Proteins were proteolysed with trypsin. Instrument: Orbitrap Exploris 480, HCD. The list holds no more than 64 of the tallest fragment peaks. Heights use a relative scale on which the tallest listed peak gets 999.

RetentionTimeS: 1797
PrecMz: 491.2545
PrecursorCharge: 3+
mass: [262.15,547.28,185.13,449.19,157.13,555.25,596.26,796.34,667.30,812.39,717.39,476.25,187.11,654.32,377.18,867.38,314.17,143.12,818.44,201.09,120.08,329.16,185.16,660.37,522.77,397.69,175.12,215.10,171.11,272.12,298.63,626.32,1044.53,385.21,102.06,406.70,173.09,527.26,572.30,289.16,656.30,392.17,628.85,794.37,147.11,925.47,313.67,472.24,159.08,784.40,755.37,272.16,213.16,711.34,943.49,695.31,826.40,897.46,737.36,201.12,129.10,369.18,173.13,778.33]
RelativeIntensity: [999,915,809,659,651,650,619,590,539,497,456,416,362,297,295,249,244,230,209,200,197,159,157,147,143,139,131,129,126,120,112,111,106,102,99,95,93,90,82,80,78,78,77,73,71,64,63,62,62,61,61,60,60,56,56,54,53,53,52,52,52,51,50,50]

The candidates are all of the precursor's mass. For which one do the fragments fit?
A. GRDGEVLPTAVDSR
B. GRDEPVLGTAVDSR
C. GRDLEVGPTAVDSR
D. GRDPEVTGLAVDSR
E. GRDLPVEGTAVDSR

Selected: D, GRDPEVTGLAVDSR. Matches among the b and y ions: 8 for A, 11 for B, 8 for C, 16 for D and 8 for E.

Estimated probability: 99%
Matched peaks: [(175.12, "y(1)"), (262.15, "y(2)"), (377.18, "y(3)"), (476.25, "y(4)"), (547.28, "y(5)"), (660.37, "y(6)"), (717.39, "y(7)"), (818.44, "y(8)"), (572.30, "y(11)++"), (472.24, "y(13)+++"), (329.16, "b(3)"), (555.25, "b(5)"), (654.32, "b(6)"), (755.37, "b(7)"), (812.39, "b(8)"), (406.70, "b(8)++"), (925.47, "b(9)"), (737.36, "b(7)-H2O"), (369.18, "b(7)-H2O++"), (794.37, "b(8)-H2O"), (397.69, "b(8)-H2O++"), (527.26, "a(5)"), (626.32, "a(6)"), (784.40, "a(8)"), (143.12, "int GL-CO"), (157.13, "int LA-CO"), (159.08, "int TG"), (171.11, "int GL"), (173.13, "int VT-CO"), (185.13, "int LA"), (187.11, "int VD-CO"), (201.12, "int VT"), (215.10, "int VD"), (272.16, "int TGL"), (102.06, "imm. E")]